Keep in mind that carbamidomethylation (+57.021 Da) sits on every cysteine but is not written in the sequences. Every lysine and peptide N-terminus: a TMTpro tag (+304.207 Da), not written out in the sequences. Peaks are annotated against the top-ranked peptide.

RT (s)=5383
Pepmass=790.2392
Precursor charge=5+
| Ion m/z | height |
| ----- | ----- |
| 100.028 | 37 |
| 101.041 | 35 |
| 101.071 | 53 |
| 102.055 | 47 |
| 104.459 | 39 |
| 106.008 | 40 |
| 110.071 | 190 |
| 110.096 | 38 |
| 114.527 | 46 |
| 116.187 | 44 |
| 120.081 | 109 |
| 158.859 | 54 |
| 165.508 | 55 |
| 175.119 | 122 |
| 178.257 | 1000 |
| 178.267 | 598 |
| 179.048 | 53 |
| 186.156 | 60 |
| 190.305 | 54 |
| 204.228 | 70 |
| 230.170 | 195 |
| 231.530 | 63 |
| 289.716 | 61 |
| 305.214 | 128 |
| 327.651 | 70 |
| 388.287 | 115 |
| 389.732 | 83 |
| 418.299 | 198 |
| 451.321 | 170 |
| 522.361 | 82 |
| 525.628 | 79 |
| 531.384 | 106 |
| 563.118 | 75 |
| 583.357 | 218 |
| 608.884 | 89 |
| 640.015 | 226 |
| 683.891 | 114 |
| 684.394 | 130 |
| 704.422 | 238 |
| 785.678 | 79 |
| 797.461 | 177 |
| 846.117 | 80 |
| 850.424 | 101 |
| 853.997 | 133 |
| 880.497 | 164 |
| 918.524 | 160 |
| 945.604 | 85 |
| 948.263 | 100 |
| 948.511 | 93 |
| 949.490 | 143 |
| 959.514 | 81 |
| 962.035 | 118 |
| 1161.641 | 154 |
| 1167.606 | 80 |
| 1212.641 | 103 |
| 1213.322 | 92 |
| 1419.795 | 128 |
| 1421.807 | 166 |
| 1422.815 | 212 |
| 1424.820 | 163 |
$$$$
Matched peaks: 101.071 is imm Q, 102.055 is imm E, 110.071 is imm H, 120.081 is imm F, 305.214 is whole tag, 451.321 is y1+, 522.361 is y2+, 583.357 is b5++, 608.884 is y5++, 704.422 is b7++, 797.461 is b8++, 853.997 is b9++, 880.497 is y10++, 918.524 is b10++, 949.490 is b19+++, 962.035 is b11++
Suggested sequence: AVEEKIEWLESHQDADIEDFKAK
Assignment confidence: 99%
Protein match: Endoplasmic reticulum chaperone BiP (Hspa5, P20029); Taxon: Mus musculus; Observed mass: 3946.160 Da; Residues whose order the peaks leave open: A1-K5, I6-E7, H12-Q13, D14-E18, F20-K21

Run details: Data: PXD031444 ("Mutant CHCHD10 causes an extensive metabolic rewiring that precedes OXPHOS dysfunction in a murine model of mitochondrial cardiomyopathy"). The sample material stems from Mus musculus. Protease used: trypsin. Setup: Orbitrap Fusion Lumos, HCD.